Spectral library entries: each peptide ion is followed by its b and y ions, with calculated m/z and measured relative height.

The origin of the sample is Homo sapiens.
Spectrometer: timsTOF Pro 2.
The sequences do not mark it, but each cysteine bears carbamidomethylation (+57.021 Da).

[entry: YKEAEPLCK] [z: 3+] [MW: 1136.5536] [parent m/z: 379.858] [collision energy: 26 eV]
# Peak m/z;Intensity;assignment
259.144;0.14;y4++
307.143;0.88;y2
420.228;0.51;y3
421.208;0.87;b3
492.245;0.65;b4
517.280;1.00;y4
621.288;0.72;b5
846.403;0.70;y7

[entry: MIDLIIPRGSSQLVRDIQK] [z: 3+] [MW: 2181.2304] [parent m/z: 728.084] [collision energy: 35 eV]
# Peak m/z;Intensity;assignment
245.132;0.94;b2
275.171;0.04;y2
360.159;0.59;b3
473.243;0.82;b4
503.282;0.33;y4
586.327;0.53;b5
587.333;0.34;y10++
656.358;0.46;b12++
659.383;0.32;y5
693.894;0.71;y12++
699.411;0.42;b6
742.421;0.98;y13++
758.452;0.46;y6
798.963;1.00;y14++
855.505;0.47;y15++
871.536;0.40;y7
897.998;0.47;b16++
912.047;0.85;y16++
952.565;0.42;b8
954.540;0.37;b17++
969.560;0.68;y17++
1018.570;0.73;b18++
1026.102;0.47;y18++
1096.618;0.35;b10
1183.650;0.27;b11
1230.680;0.24;y11

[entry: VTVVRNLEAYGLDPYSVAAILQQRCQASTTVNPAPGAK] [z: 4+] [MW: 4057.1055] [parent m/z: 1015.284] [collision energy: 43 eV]
# Peak m/z;Intensity;assignment
377.216;0.13;y8++
456.269;0.13;b8++
491.788;0.76;b9++
540.314;0.15;y6
555.361;0.34;b5
601.830;0.85;b11++
654.357;0.46;y7
658.372;0.84;b12++
701.343;0.80;y14++
753.425;0.70;y8
764.412;0.15;b14++
779.394;0.56;y15++
782.488;0.28;b7
843.423;0.82;y16++
845.944;0.71;b15++
854.473;0.41;y9
889.460;0.57;b16++
907.452;0.69;y17++
911.531;0.35;b8
955.521;0.43;y10
963.994;0.64;y18++
974.512;0.87;b18++
982.568;1.00;b9
1010.031;0.14;b19++
1020.536;0.51;y19++
1042.553;0.39;y11
1056.055;0.65;y20++
1066.573;0.63;b20++
1091.573;0.85;y21++
1113.590;0.46;y12
1123.115;0.81;b21++
1141.108;0.09;y22++
1145.631;0.45;b10
1184.624;0.34;y23++
1202.653;0.35;b11
1314.682;0.56;y25++
1315.737;0.07;b12
1372.195;0.54;y26++
1430.764;0.50;b13
1457.248;0.25;y28++

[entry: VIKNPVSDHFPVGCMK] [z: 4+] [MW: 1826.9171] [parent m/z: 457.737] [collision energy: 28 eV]
# Peak m/z;Intensity;assignment
341.255;0.77;b3
427.243;0.70;b8++
455.298;0.57;b4
495.205;0.84;y4
495.772;0.77;b9++
552.350;0.51;b5
589.260;0.65;y10++
594.274;0.67;y5
651.419;0.58;b6
687.321;1.00;y12++
691.327;0.80;y6
838.395;0.89;y7
975.454;0.36;y8
990.537;0.69;b9
1090.481;0.99;y9
1177.513;0.20;y10
1276.581;0.46;y11

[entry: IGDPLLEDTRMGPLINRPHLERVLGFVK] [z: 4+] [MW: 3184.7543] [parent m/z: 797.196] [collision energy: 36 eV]
# Peak m/z;Intensity;assignment
286.140;0.51;b3
383.193;0.29;b4
496.277;0.34;b5
609.361;0.34;b6
649.824;0.39;b12++
725.936;0.54;y12++
738.403;0.46;b7
754.893;0.10;b14++
818.525;0.31;y7
853.430;0.33;b8
868.456;0.72;b16++
944.568;0.15;y16++
973.078;0.48;y17++
1120.104;1.00;b20++

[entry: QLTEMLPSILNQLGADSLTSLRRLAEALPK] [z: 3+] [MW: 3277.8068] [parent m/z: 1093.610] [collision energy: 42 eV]
# Peak m/z;Intensity;assignment
472.240;1.00;b4
603.281;0.90;b5
716.365;0.36;b6
899.513;0.94;y17++
1013.534;0.75;b9
1282.232;0.49;y24++
1338.774;0.48;y25++
1519.339;0.55;y28++

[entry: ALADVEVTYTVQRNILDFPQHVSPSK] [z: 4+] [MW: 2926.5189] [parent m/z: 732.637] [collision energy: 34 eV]
# Peak m/z;Intensity;assignment
256.166;0.89;b3
331.198;0.54;y3
371.193;1.00;b4
418.230;0.81;y4
470.261;0.79;b5
513.772;0.78;y9++
599.304;0.58;b6
654.357;0.58;y6
741.391;0.75;y13++
879.468;0.51;y8
933.005;0.51;y16++
962.483;0.75;b9
983.529;0.99;y17++
1026.537;0.73;y9
1115.584;0.54;y19++
1141.564;0.84;y10
1165.119;0.68;y20++
1229.640;0.70;y21++

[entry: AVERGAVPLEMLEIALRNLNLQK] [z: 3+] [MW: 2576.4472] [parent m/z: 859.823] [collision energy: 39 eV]
# Peak m/z;Intensity;assignment
388.255;0.75;y3
390.722;0.63;b8++
447.264;0.56;b9++
456.257;0.69;b4
502.298;0.35;y4
591.870;0.83;y10++
698.369;0.27;b13++
729.425;0.59;y6
780.436;0.67;b8
885.526;0.52;y7
998.611;0.45;y8
1022.563;0.28;b10
1038.585;0.70;b19++
1069.648;0.60;y9
1095.607;0.67;b20++
1152.149;1.00;b21++
1153.603;0.19;b11
1182.732;0.22;y10
1216.178;0.84;b22++
1266.688;0.51;b12
1311.774;0.48;y11
1395.730;0.44;b13
1579.851;0.42;b15

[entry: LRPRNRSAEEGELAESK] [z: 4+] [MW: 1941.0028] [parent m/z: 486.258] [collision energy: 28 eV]
# Peak m/z;Intensity;assignment
234.145;0.30;y2
434.225;0.37;y4
547.309;0.26;y5
633.837;1.00;b11++
676.351;0.99;y6
698.358;0.84;b12++
733.373;0.50;y7
790.419;0.65;b14++

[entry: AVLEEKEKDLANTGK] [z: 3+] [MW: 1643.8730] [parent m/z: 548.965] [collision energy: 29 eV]
# Peak m/z;Intensity;assignment
305.182;0.18;y3
400.213;0.11;b7++
419.225;0.18;y4
423.738;0.24;y8++
490.262;0.20;y5
521.774;0.20;b9++
542.282;0.19;b5
552.306;0.13;y10++
603.346;0.13;y6
613.835;0.05;b11++
616.828;0.13;y11++
670.377;0.12;b6
681.349;0.61;y12++
718.373;0.13;y7
737.891;1.00;y13++
749.891;0.15;b14++
787.425;0.18;y14++
799.420;0.26;b7
846.468;0.10;y8
927.515;0.07;b8
975.511;0.16;y9
1103.605;0.13;y10
1232.648;0.16;y11
1361.691;0.14;y12

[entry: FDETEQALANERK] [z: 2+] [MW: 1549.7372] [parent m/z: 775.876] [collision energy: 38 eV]
# Peak m/z;Intensity;assignment
263.103;0.59;b2
303.214;0.72;y2
392.145;0.53;b3
432.257;0.68;y3
546.299;0.32;y4
617.337;0.79;y5
622.235;0.54;b5
730.421;0.60;y6
750.294;0.53;b6
801.458;0.53;y7
821.331;0.63;b7
929.516;1.00;y8
934.415;0.28;b8
1005.452;0.42;b9
1058.559;0.25;y9
1119.495;0.30;b10
1159.607;0.34;y10
1288.649;0.37;y11